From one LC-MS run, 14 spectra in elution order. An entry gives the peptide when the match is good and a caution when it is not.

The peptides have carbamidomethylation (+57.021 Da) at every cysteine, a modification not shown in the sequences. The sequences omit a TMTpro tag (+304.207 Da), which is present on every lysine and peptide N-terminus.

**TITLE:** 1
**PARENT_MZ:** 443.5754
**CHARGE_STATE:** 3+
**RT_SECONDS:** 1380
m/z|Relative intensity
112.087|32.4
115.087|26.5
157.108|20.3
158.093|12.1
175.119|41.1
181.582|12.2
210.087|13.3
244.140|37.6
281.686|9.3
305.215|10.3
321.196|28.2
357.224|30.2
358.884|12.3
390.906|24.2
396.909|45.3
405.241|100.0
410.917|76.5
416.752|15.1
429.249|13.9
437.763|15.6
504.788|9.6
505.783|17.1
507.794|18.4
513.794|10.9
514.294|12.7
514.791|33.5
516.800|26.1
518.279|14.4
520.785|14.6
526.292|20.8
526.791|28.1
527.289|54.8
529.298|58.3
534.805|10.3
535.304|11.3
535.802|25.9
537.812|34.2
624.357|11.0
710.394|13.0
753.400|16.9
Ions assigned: 175.119 (y1), 437.763 (b4^2), 157.108 (y1-H2O), 158.093 (y1-NH3), 244.140 (y2-H3PO4), 357.224 (y3-H3PO4), 321.196 (y5-H3PO4^2), 429.249 (b4-NH3^2), 410.917 (precursor-H3PO4^3), 112.087 (immonium R-NH3), 305.215 (whole tag)
Top candidate: REQRLS(ph)R
Match probability: 90%
Monoisotopic mass: 1327.7046 Da
Observed mass: 1327.704 Da

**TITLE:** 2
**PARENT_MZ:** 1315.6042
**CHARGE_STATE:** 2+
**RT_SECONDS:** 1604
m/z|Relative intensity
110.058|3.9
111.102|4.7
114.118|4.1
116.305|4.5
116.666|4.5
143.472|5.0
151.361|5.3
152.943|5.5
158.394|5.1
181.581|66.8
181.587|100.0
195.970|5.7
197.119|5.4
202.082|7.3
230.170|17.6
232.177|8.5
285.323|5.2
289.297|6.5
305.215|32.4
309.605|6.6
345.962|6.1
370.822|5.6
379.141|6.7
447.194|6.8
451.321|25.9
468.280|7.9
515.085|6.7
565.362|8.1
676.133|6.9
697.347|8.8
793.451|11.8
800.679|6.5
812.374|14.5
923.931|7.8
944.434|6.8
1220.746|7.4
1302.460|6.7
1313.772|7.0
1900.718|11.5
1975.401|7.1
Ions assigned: none
Top candidate: unknown
Observed mass: 2629.194 Da

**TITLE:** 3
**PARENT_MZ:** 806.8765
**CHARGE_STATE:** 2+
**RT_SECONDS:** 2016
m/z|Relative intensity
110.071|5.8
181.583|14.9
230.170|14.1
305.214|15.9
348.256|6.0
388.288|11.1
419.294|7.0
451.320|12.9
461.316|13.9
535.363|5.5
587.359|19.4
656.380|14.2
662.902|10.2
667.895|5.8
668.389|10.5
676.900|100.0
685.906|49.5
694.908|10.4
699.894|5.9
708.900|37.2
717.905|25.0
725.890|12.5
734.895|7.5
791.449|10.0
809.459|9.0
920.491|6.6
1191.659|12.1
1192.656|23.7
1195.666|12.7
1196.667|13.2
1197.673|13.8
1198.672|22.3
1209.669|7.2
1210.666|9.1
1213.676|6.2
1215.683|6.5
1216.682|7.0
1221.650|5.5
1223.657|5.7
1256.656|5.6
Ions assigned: 451.320 (y1), 461.316 (b1), 587.359 (b3-H3PO4), 305.214 (whole tag)
Top candidate: RGS(ph)SY(ph)M(ox)K
Match probability: 35%
Next best: RGS(ph)S(ph)YM(ox)K, probability 30%; RGSS(ph)Y(ph)M(ox)K, probability 20%
Localization is not certain.
Observed mass: 1611.738 Da

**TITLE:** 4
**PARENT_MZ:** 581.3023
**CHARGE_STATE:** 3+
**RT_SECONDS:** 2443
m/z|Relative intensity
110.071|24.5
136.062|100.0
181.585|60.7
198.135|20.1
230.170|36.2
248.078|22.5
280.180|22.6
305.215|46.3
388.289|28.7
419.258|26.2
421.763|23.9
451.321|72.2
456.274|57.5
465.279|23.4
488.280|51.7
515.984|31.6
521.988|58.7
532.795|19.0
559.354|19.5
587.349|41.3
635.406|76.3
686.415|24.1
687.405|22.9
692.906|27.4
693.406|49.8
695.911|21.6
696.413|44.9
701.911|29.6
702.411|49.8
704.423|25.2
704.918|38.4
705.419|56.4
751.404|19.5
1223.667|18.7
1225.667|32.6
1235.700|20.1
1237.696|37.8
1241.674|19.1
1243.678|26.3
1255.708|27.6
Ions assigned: 451.321 (y1), 635.406 (y3), 419.258 (b1), 704.423 (y4-H3PO4), 1225.667 (y8-H3PO4), 488.280 (b2-H3PO4), 587.349 (b3-H3PO4), 686.415 (b4-H3PO4), 421.763 (b5-H3PO4^2), 305.215 (whole tag)
Top candidate: NS(ph)VVRS(ph)PSK
Match probability: 65%
Next best: NS(ph)VVRSPS(ph)K, probability 10%
Localization is not certain.
Observed mass: 1740.885 Da

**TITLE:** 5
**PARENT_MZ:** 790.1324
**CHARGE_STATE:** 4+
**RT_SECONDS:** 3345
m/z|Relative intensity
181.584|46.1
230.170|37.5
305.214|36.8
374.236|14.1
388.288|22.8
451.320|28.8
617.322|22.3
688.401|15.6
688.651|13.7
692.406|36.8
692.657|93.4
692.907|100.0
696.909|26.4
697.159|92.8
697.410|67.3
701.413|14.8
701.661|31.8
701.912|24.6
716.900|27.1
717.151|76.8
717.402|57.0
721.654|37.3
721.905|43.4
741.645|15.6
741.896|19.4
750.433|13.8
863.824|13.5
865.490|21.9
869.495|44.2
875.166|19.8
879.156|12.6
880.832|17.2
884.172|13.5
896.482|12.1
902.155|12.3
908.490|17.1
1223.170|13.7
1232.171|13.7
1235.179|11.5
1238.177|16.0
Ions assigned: none
Top candidate: none found
Observed mass: 3156.500 Da

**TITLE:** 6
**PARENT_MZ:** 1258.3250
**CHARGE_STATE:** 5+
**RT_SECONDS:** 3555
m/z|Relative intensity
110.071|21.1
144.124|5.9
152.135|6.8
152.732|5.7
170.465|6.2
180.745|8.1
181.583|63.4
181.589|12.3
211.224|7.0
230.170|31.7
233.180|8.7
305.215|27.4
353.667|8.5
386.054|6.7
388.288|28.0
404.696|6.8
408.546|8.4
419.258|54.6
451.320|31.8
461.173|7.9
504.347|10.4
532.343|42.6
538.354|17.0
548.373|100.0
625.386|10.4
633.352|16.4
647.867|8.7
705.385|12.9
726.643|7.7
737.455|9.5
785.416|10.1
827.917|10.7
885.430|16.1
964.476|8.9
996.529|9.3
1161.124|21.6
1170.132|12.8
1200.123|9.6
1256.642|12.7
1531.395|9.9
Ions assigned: none
Top candidate: no reliable match
Observed mass: 6286.589 Da

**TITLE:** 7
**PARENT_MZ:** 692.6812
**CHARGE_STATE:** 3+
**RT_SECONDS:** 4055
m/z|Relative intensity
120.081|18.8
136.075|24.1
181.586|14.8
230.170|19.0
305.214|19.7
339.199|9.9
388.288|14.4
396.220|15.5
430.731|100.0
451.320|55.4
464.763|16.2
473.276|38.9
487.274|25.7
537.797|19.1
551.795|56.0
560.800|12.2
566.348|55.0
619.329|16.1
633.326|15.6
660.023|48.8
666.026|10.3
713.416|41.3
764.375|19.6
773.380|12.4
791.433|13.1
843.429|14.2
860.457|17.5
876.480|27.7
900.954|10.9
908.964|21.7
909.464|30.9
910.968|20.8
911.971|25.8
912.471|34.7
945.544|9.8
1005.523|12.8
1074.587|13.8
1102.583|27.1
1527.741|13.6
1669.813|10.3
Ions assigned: 451.320 (y1), 566.348 (y2), 713.416 (y3), 876.480 (y4), 1005.523 (y5), 339.199 (b3^2), 791.433 (b4), 396.220 (b4^2), 860.457 (b5-H3PO4), 430.731 (b5-H3PO4^2), 487.274 (b6-H3PO4^2), 1102.583 (b7-H3PO4), 551.795 (b7-H3PO4^2), 633.326 (b8-H3PO4^2), 1527.741 (b10-H3PO4), 764.375 (b10-H3PO4^2), 660.023 (precursor-H3PO4^3), 120.081 (immonium F), 136.075 (immonium Y), 305.214 (whole tag)
Top candidate: RESNS(ph)IEYFDK
Match probability: 99%
Monoisotopic mass: 2075.0222 Da
Observed mass: 2075.022 Da

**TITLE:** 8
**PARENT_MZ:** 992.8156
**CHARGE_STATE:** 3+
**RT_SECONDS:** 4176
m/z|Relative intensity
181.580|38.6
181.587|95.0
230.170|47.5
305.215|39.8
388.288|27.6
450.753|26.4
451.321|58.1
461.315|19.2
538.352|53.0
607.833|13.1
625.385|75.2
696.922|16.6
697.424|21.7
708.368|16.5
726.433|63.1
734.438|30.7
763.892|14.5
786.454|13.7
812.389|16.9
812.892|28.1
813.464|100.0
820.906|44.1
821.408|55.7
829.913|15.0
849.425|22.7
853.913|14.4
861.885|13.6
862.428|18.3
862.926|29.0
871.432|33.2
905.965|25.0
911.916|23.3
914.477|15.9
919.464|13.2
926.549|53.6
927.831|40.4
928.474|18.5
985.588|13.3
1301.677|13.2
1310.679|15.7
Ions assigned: 451.321 (y1), 538.352 (y2), 625.385 (y3), 726.433 (y4), 813.464 (y5), 926.549 (y6), 461.315 (b1), 786.454 (b4-H3PO4), 450.753 (b5-H3PO4^2), 607.833 (b8-H3PO4^2), 708.368 (b10-H3PO4^2), 812.389 (b11-H2O^2), 829.913 (b12-H3PO4^2), 305.215 (whole tag), 812.892 (b11-H2O^2+i)
Top candidate: RQQS(ph)NISNSNQDT(ph)LLSTSSK
Match probability: 90%
Next best: RQQSNIS(ph)NSNQDT(ph)LLSTSSK, probability 5%
Localization is not certain.
Monoisotopic mass: 2975.4248 Da
Observed mass: 2975.425 Da

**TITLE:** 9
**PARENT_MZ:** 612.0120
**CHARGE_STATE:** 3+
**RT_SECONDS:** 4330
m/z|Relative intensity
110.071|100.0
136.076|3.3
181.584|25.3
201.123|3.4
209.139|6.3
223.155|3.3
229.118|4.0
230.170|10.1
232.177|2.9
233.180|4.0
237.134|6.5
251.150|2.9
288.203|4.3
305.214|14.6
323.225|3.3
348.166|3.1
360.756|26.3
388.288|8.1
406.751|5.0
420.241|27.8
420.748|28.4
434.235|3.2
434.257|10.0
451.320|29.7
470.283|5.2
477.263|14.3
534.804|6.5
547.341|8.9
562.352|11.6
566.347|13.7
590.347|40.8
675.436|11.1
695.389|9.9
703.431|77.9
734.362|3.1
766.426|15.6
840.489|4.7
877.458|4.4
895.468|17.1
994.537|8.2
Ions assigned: none
Top candidate: none found
Observed mass: 1833.014 Da

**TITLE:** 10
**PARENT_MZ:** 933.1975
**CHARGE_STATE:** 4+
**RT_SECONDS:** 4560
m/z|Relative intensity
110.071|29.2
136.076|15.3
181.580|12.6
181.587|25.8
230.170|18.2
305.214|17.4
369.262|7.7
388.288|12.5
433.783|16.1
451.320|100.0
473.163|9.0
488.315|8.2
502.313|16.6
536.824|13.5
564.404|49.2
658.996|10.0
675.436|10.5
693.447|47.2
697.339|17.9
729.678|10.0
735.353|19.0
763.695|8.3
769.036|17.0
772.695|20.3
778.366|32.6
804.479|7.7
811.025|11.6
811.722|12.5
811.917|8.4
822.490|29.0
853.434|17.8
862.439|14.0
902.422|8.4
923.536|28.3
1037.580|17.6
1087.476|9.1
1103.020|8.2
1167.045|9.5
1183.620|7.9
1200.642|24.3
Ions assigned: 451.320 (y1), 564.404 (y2), 693.447 (y3), 822.490 (y4), 923.536 (y5), 1037.580 (y6), 1200.642 (y7), 369.262 (b1^2), 433.783 (b2^2), 502.313 (b3^2), 811.025 (b14^3), 675.436 (y3-H2O), 804.479 (y4-H2O), 1183.620 (y7-NH3), 536.824 (b4-H3PO4^2), 778.366 (b7-H2O^2), 811.917 (b8-H3PO4^2), 862.439 (b9-H3PO4^2), 902.422 (b9-H2O^2), 1167.045 (b14-H3PO4^2), 473.163 (NDNE internal), 110.071 (immonium H), 136.076 (immonium Y), 305.214 (whole tag)
Top candidate: KEHS(ph)NECFTHNDNEVYNTEELK
Match probability: 98%
Monoisotopic mass: 3728.7600 Da
Observed mass: 3728.761 Da

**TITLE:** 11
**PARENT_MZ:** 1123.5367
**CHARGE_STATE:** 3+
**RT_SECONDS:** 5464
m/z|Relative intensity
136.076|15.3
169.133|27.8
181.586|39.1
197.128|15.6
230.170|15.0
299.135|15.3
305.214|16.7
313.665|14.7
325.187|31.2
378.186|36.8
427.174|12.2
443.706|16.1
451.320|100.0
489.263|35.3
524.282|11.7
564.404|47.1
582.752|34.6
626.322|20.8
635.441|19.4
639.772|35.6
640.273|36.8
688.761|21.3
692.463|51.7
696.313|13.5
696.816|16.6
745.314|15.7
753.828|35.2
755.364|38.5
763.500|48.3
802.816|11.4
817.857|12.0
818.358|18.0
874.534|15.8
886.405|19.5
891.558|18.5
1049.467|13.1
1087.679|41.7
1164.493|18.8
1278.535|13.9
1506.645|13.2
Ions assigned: 451.320 (y1), 818.358 (b4), 1278.535 (b8-H3PO4), 1506.645 (b10-H3PO4), 136.076 (immonium Y), 305.214 (whole tag)
Top candidate: MTNS(ph)Y(ph)VTDLDDSFCVLCKK
Match probability: 15%
Next best: MTNS(ph)YVT(ph)DLDDSFCVLCKK, probability 10%; MT(ph)NSYVT(ph)DLDDSFCVLCKK, probability 10%; MT(ph)NSY(ph)VTDLDDSFCVLCKK, probability 10%
Localization is not certain.
Observed mass: 3367.588 Da

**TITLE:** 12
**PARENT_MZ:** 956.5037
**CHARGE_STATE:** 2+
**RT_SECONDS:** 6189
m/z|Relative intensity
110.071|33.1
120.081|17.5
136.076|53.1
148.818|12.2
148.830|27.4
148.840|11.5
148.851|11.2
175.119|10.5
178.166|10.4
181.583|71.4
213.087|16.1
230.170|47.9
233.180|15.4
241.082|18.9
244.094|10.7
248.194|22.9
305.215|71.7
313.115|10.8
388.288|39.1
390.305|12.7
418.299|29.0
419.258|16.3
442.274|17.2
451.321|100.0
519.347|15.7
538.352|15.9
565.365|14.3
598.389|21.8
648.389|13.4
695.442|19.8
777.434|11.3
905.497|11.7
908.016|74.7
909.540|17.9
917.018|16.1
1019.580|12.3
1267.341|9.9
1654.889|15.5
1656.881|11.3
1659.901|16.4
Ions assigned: 451.321 (y1), 598.389 (y2), 418.299 (b1), 519.347 (b2), 648.389 (b3), 777.434 (b4), 905.497 (b5), 909.540 (y5-H3PO4), 390.305 (a1), 120.081 (immonium F), 305.215 (whole tag)
Top candidate: LTEEQIS(ph)EFK
Match probability: 95%
Monoisotopic mass: 1910.9888 Da
Observed mass: 1910.993 Da

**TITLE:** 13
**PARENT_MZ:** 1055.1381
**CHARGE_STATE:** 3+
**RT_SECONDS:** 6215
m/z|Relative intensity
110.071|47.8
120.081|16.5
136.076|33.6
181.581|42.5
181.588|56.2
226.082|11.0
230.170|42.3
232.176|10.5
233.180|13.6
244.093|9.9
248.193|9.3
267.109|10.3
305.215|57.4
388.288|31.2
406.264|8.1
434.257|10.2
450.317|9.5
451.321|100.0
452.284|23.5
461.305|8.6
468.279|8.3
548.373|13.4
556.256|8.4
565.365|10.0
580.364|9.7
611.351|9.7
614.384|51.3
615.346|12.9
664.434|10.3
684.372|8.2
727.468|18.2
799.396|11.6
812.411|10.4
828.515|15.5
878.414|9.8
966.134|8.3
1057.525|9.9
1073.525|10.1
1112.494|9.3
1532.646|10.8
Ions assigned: 451.321 (y1), 614.384 (y2), 727.468 (y3), 406.264 (b1), 812.411 (b4), 1073.525 (b6), 110.071 (immonium H), 120.081 (immonium F), 136.076 (immonium Y), 305.215 (whole tag)
Top candidate: TYENFNIS(ph)QHDS(ph)SGNYDIYK
Match probability: 25%
Next best: TYENFNIS(ph)QHDSS(ph)GNYDIYK, probability 25%; TYENFNISQHDS(ph)S(ph)GNYDIYK, probability 10%; TYENFNIS(ph)QHDSSGNY(ph)DIYK, probability 10%
Localization is not certain.
Observed mass: 3162.392 Da

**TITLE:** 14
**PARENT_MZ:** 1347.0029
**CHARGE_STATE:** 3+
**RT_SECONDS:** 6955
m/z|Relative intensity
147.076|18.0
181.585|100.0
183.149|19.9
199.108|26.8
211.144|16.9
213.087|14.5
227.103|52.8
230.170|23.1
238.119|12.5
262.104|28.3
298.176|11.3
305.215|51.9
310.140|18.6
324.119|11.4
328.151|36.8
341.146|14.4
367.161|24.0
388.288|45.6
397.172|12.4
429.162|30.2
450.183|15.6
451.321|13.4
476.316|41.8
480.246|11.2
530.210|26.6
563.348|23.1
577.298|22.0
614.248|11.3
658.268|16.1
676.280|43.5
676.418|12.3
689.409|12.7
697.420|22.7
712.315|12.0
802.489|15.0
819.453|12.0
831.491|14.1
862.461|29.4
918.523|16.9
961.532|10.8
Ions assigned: none
Top candidate: none found
Observed mass: 4037.987 Da

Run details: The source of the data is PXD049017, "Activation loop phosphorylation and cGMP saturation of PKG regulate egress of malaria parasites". Sample: Plasmodium falciparum 3D7. The study examines how stimulation loop phosphorylation (T695) and cGMP binding regulate the Plasmodium falciparum cGMP-dependent protein kinase PKG during egress. Schizonts from a PKG-GFP control line and rapamycin-treated T695A and T695E mutant lines were synchronised with compound 2, released for 15 minutes, and profiled by TMTpro 18-plex phosphoproteomics. All conditions are mixed in each run. Saponin-lysed schizonts, urea extraction, LysC/trypsin digestion, TMTpro 18-plex labelling, SMOAC (TiO2 and Fe-NTA) phosphopeptide enrichment, high-pH reversed-phase fractionation; nanoLC on 50 cm EASY-Spray column, Orbitrap DDA with HCD MS2 and SPS MS3. The sample: strain: 3D7; material: schizonts; treatment: compound 2 for 2 h then washout for 15 min; extract: phosphopeptides (SMOAC TiO2 and Fe-NTA), high pH reversed-phase fraction; tmt mix: PKG-GFP control, pkg T695A and pkg T695E lines (rapamycin treated), 3 biological x 2 technical replicates; fraction: 4. The proteins had been digested by trypsin. Spectra were recorded on Orbitrap Eclipse using HCD fragmentation.